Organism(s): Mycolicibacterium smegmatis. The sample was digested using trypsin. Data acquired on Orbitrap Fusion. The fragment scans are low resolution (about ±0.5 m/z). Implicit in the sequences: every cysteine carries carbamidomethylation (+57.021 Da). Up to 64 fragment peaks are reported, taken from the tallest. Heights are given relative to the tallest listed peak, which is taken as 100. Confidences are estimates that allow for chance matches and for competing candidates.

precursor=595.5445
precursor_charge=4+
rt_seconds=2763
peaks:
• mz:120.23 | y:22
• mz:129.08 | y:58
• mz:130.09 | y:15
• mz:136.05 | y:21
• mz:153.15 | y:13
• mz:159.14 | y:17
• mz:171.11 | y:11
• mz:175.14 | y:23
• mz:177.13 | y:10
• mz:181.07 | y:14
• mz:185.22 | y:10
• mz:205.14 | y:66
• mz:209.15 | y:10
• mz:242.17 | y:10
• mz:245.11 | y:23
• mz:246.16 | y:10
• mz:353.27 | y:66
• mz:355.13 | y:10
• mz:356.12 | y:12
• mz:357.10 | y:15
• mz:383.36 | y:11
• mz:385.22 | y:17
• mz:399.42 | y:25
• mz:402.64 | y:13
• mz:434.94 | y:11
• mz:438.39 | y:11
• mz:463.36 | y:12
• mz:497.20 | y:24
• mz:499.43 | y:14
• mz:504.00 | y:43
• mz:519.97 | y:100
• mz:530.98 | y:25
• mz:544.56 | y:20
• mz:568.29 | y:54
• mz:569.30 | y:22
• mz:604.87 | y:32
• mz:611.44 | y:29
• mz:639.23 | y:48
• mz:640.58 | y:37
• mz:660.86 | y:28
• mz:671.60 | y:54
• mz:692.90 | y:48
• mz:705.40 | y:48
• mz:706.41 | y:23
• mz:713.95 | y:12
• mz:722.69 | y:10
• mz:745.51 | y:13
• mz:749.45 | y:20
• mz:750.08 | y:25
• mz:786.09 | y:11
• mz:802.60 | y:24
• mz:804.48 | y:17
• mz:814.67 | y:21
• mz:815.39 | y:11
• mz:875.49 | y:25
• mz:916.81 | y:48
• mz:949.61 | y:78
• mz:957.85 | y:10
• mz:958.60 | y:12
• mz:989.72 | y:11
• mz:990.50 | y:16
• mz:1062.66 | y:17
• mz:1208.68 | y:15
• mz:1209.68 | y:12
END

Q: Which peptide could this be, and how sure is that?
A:
1) FGVPM[Oxidation]GFGGPHAGYLAVHANHAR: 0.99

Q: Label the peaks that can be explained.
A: y1 175.14; y2 246.16; y4 497.20; y5 568.29; y6 705.40; y6^2 353.27; y7 804.48; y8 875.49; y8^2 438.39; y11 1208.68; y11^2 604.87; y12^2 640.58; y15^2 786.09; y16^2 814.67; y18^2 916.81; y18^3 611.44; y20^3 692.90; b2 205.14; a2 177.13; immonium Y 136.05; y5 M+1 569.30; y6 M+1 706.41; y11 M+1 1209.68

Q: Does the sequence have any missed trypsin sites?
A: Count: 0.

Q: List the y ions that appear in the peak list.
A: y1, y2, y4, y5, y6, y7, y8, y11, y12, y15, y16, y18 and y20.